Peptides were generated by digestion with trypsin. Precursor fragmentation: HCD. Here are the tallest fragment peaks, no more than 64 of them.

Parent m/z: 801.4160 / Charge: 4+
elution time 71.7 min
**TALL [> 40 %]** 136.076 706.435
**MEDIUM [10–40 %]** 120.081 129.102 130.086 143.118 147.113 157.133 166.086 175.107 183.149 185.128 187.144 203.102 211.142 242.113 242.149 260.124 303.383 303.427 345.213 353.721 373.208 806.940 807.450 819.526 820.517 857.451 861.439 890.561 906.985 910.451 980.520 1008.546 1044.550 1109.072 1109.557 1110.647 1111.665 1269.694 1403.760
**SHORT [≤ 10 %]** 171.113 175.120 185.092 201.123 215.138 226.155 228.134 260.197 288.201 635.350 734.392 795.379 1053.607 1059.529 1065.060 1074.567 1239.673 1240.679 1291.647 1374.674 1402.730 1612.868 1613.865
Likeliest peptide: LAQAAKDVSSALNNCVNYLPGQRDVDEAIK [tentative]
Neutral mass: 3201.635 Da
Matched peaks:
129.102 → y1-H2O+
130.086 → y1-NH3+
136.076 → imm Y
147.113 → y1+
157.133 → a2+
185.128 → b2+
260.197 → y2+
635.350 → b13++
910.451 → y16++
1269.694 → b13+
1374.674 → y25++